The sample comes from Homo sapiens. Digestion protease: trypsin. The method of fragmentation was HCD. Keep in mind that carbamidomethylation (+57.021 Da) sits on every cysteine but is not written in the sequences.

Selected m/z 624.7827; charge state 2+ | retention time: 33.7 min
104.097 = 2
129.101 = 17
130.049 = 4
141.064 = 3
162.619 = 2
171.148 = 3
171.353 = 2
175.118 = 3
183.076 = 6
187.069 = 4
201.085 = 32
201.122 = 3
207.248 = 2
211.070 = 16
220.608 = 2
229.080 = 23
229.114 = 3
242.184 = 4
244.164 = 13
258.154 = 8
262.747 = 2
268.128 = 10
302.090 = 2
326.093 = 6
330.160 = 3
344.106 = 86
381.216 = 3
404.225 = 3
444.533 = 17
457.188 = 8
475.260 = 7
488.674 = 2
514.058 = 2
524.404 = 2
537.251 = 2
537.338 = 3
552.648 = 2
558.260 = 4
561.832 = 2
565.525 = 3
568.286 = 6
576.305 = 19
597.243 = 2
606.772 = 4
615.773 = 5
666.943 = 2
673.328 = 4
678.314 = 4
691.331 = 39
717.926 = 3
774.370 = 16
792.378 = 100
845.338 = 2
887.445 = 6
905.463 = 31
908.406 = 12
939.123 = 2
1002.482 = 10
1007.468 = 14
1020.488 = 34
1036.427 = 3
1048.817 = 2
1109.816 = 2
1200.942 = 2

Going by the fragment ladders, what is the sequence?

The precursor sits at m/z 624.7827 with charge 2+, so the neutral mass is 1247.551 Da.

Take water plus a proton (19.018) as the start and read the y series from the C-terminus:
y1 175.118: +156.100 = R
y3 404.225: +229.107 = a gap consistent with Q + T
y4 475.260: +71.035 = A
y5 576.305: +101.045 = T
y6 691.331: +115.026 = D
y7 792.378: +101.047 = T
y8 905.463: +113.085 = L/I
y9 1020.488: +115.025 = D
Going from the last y ion to the whole peptide (MH+): 228.07 = maybe N + N

b ions in order from the N-terminus, measured from a proton (1.007):
b2 229.080: +228.073 = maybe N + N
b3 344.106: +115.026 = D
b4 457.188: +113.082 = L/I
b(n) 845.338: +388.150 = residues not identified by this step
Gap from the last b ion to MH+ - H2O: 385.21 = residues not identified by this step

That gives [gap 228.073]DLTDTA[gap 229.107]R; these steps do not settle the rest. Any L could be I.

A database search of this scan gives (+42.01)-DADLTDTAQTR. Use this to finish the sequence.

(+42.01)-DA accounts for the 228.073 gap (calc. 228.075).
QT accounts for the 229.107 gap (calc. 229.106).
Calculated mass 1247.563 Da; observed 1247.551 Da.

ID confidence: 0.99
Annotated peaks: 130.049: a1; 175.118: y1; 187.069: int. AD; 201.085: a2; 201.122: int. DL-CO; 211.070: b2-H2O; 229.080: b2; 229.114: int. DL; 258.154: y2-H2O; 326.093: b3-H2O; 344.106: b3; 404.225: y3; 457.188: b4; 475.260: y4; 576.305: y5; 615.773: prec-H2O++; 673.328: y6-H2O; 691.331: y6; 774.370: y7-H2O; 792.378: y7; 845.338: b8; 887.445: y8-H2O; 905.463: y8; 1002.482: y9-H2O; 1020.488: y9